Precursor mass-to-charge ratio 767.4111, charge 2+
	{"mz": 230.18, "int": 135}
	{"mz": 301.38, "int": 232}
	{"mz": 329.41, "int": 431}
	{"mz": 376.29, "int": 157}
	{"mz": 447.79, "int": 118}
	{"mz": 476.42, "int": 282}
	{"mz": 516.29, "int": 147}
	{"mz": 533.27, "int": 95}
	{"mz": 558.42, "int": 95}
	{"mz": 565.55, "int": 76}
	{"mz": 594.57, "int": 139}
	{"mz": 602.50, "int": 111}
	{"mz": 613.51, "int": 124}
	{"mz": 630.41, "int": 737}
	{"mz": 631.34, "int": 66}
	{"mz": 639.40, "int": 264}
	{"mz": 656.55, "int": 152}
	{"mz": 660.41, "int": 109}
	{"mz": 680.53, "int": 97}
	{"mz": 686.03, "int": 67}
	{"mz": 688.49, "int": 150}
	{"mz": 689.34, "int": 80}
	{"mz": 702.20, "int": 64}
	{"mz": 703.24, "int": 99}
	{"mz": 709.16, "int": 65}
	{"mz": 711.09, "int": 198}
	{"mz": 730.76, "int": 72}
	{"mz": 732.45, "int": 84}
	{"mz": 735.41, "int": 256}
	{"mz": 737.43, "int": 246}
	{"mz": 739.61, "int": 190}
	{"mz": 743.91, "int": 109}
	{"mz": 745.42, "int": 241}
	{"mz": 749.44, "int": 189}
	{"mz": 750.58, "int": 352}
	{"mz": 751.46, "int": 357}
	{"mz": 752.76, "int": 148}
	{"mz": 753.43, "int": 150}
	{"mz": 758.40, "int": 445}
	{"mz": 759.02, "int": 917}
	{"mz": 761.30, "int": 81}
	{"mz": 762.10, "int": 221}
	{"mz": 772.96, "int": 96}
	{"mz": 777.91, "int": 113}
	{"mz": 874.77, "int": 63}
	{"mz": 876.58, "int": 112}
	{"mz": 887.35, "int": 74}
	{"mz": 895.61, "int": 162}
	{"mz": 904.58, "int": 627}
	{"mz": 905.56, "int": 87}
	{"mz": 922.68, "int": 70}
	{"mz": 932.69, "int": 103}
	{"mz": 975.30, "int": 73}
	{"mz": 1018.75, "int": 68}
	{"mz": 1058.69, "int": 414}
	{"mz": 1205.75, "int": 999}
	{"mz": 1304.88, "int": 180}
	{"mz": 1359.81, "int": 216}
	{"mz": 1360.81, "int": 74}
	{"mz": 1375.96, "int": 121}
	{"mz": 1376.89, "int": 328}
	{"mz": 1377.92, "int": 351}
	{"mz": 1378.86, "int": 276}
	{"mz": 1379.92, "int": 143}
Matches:
* (tmt)-VFYQHPNLMR: 99%
Formula: C68[13C]4H109N18[15N]O16S
Mass error: -3.2 ppm
Intensity explained: 49%
Backbone bonds with an ion: 7 of 9
Order taken from the database: Q4-H5, L8-M9
Annotated peaks: 1205.75 [y9], 630.41 [y5], 904.58 [b5], 758.40 [p-H2O++], 329.41 [b1], 1058.69 [y8], 750.58 [b4-NH3], 476.42 [b2], 639.40 [b3], 301.38 [a1], 1359.81 [b9], 739.61 [a4], 749.44 [b4-H2O or y6-H2O], 895.61 [y7], 516.29 [y4-NH3], 613.51 [y5-NH3], 876.58 [a5], 680.53 [b9++], 558.42 [b7++], 533.27 [y4], 905.56 [b5 M+1], 1360.81 [b9 M+1], 631.34 [y5 M+1]

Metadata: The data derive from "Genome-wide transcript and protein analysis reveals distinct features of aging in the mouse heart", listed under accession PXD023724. Biological source: Mus musculus. Recorded for this sample: strain: Diversity Outbred; material: heart; mixed in run: 10 mice of ages 6, 12 and 18 months, both sexes. Proteins were proteolysed with trypsin. Instrument: Orbitrap Fusion, CID. Low-resolution MS/MS; allow 0.5 m/z on fragment masses.